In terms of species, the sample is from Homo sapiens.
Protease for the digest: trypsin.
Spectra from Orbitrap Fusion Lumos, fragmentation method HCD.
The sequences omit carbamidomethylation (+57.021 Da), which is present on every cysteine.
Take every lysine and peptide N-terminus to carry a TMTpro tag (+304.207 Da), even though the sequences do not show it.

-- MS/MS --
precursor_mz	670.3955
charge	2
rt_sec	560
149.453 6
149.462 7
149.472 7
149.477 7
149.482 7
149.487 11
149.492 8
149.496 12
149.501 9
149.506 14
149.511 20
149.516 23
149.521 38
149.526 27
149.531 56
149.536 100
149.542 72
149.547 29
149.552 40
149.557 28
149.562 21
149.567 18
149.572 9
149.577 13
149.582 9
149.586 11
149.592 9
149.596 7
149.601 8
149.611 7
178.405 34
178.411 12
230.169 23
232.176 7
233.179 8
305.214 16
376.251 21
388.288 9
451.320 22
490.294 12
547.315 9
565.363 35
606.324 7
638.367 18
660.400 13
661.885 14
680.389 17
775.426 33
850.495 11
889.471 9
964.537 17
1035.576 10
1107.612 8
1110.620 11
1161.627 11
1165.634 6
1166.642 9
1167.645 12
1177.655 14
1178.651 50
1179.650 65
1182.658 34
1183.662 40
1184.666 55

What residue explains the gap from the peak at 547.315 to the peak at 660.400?
Peak-to-peak difference 113.085; matches leucine or isoleucine (L/I), residue mass 113.084.

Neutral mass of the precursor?
1338.776 Da, found by subtracting 1.00728 from the m/z and multiplying the difference by 2.

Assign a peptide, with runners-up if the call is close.
ANGLDNK (0.99)

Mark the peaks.
305.214 -> whole tag, 376.251 -> b1, 451.320 -> y1, 490.294 -> b2, 547.315 -> b3, 565.363 -> y2, 660.400 -> b4, 661.885 -> precursor-17^2+, 680.389 -> y3, 775.426 -> b5, 850.495 -> y5, 889.471 -> b6, 964.537 -> y6

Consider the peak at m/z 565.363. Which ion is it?
m/z 565.363 is identified as y2, representing the last 2 residues (NK), charge 1+.

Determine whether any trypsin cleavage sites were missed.
Missed sites: 0.

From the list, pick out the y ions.
y1, y2, y3, y5 and y6.